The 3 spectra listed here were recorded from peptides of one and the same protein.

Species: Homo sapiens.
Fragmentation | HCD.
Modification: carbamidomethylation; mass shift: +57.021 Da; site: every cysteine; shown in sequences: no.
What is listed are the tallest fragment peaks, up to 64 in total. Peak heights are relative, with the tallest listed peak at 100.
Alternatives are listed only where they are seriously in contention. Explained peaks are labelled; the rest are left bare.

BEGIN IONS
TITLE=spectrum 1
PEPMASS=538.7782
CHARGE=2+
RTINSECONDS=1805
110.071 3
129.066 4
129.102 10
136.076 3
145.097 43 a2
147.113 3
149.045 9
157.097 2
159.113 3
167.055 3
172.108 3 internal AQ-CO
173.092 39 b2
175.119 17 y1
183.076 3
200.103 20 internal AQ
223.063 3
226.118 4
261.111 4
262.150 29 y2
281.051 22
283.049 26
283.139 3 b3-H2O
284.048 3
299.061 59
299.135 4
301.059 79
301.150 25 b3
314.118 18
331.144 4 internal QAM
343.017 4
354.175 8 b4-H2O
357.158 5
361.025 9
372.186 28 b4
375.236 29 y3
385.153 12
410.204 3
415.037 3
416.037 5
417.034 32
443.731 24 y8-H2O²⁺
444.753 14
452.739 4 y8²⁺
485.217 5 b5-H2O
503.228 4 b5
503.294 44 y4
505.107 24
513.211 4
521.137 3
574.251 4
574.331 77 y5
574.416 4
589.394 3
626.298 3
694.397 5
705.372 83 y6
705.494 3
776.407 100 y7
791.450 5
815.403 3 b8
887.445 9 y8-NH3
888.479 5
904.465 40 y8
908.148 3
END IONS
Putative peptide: TAQAMAQLSR
Estimated confidence: 0.99
Not ruled out: none in contention

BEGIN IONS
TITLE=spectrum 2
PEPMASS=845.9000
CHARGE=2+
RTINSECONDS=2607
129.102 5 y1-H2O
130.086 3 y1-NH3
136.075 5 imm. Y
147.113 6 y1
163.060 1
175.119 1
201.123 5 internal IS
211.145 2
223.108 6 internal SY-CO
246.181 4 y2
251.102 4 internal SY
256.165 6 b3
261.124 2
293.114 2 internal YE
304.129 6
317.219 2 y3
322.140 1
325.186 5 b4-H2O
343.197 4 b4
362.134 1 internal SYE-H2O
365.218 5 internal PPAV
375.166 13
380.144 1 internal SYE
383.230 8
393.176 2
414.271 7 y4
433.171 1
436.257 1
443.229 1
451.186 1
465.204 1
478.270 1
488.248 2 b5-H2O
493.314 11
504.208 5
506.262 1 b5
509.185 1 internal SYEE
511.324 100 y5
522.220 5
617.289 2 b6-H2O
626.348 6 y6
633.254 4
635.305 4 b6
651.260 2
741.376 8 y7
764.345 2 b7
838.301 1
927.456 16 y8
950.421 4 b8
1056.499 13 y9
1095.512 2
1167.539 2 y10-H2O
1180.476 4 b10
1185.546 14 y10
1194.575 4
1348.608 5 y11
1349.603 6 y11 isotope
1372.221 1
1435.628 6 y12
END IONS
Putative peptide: AAISYEEWN[+0.9840]DPPAVK
Estimated confidence: 0.99
Not ruled out: none in contention

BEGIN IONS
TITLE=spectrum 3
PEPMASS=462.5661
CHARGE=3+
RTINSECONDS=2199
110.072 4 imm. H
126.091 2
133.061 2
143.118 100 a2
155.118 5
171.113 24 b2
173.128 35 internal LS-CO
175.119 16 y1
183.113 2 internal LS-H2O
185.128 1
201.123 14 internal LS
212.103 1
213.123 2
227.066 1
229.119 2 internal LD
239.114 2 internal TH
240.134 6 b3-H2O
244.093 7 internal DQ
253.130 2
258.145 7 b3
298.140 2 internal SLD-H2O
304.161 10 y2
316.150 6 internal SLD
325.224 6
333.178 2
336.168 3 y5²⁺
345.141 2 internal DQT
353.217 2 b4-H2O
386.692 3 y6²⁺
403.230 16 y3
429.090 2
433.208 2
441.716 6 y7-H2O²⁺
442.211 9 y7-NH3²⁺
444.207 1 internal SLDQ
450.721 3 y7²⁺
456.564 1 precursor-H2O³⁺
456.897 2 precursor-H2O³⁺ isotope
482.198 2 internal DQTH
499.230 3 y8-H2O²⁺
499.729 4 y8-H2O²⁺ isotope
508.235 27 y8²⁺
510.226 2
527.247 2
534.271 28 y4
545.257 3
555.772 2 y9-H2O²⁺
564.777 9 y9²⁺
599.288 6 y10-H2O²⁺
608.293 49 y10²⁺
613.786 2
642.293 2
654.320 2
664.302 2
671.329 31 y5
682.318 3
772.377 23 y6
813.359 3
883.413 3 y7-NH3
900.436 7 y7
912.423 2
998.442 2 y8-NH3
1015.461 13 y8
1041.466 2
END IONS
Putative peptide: GLSLDQTHMVER
Estimated confidence: 0.99
Not ruled out: none in contention

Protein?
Exostosin-2 (EXT2, Q93063).

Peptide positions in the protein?
TAQAMAQLSR (170-179), AAISYEEWNDPPAVK (422-436), GLSLDQTHMVER (662-673).

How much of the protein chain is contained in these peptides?
5%, that is 37 of 718 residues.